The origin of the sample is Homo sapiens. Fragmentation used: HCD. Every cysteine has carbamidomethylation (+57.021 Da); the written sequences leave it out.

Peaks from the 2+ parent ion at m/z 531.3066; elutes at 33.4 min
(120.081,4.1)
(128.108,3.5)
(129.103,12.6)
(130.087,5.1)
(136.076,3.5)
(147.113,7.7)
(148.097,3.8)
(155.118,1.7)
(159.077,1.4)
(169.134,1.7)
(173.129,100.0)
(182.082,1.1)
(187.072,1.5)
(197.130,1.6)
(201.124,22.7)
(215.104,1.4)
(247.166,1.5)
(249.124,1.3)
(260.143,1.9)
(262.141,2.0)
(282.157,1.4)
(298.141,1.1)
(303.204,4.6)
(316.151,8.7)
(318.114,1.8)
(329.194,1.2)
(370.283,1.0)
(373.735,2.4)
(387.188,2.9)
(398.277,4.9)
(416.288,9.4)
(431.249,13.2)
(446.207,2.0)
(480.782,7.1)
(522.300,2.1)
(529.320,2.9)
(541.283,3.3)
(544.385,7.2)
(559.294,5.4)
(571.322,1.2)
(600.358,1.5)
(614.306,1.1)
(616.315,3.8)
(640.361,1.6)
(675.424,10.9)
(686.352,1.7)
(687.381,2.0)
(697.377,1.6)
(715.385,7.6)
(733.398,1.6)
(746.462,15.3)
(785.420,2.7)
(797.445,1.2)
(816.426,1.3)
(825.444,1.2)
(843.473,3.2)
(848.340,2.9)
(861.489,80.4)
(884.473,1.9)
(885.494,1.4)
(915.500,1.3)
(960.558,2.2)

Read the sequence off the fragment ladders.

The precursor sits at m/z 531.3066 with charge 2+, so the neutral mass is 1060.599 Da.

y ions read from the C-terminal end; the starting point is water plus a proton (19.018):
y1 147.113: +128.095 = K
y? 303.204: +156.091 = a gap that could be R, or G + V
y? 416.288: +113.084 = L/I
y? 544.385: +128.097 = K
y? 675.424: +131.039 = M
y? 746.462: +71.038 = A
y? 861.489: +115.027 = D
y? 960.558: +99.069 = V
From: last y ion; to: whole peptide (MH+); difference: 101.05 = T

b ladder (N-terminus first), start = proton (1.007):
b2 201.124: +200.117 = a gap that could be L/I + S, or T + V
b3 316.151: +115.027 = D
b4 387.188: +71.037 = A
b? 816.426: +429.238 = residues not identified by this step
b? 915.500: +99.074 = V
How far from the last b ion to MH+ minus water? 128.10 = K

Between the cleavages of b 816.426 and y 303.204, by the precursor mass: 57.02 = G

This spectrum was matched to TVDAMKLGVK, which has a computed mass of 1060.595 Da. Note that the steps do not separate L from I.

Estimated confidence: confident, 99%
Marked peaks:
mz,ion
129.103,y1-H2O
130.087,y1-NH3
147.113,y1
159.077,int. DA-CO
173.129,a2
187.072,int. DA
201.124,b2
215.104,int. VD
260.143,int. MK
298.141,b3-H2O
303.204,y3
316.151,b3
318.114,int. DAM
373.735,y7++
387.188,b4
398.277,y4-H2O
416.288,y4
431.249,y8++
446.207,int. DAMK
480.782,y9++
522.300,parent-H2O++
544.385,y5
675.424,y6
746.462,y7
816.426,b8
843.473,y8-H2O
861.489,y8
915.500,b9
960.558,y9